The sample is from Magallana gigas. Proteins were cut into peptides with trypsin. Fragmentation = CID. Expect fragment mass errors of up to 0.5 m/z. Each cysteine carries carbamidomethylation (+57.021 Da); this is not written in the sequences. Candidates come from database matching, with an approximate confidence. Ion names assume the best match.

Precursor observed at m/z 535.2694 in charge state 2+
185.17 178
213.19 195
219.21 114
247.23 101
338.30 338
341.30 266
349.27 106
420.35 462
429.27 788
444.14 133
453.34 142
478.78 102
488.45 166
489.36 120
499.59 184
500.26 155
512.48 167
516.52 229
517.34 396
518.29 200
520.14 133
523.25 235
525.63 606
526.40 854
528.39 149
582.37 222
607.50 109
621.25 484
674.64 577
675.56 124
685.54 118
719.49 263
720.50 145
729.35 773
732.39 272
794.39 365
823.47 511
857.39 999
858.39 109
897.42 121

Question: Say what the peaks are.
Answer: 338.30 y2; 453.34 y3; 582.37 y4; 729.35 y5; 857.39 y6; 429.27 y6++; 478.78 y7++; 213.19 b2; 341.30 b3; 488.45 b4; 732.39 b6; 185.17 a2; 526.40 p-H2O++; 858.39 y6 13C

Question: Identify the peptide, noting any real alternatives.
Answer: LVQFEDYR (0.99)

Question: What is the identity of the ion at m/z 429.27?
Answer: The ion y6++ accounts for m/z 429.27: the last 6 residues (QFEDYR), charge 2+.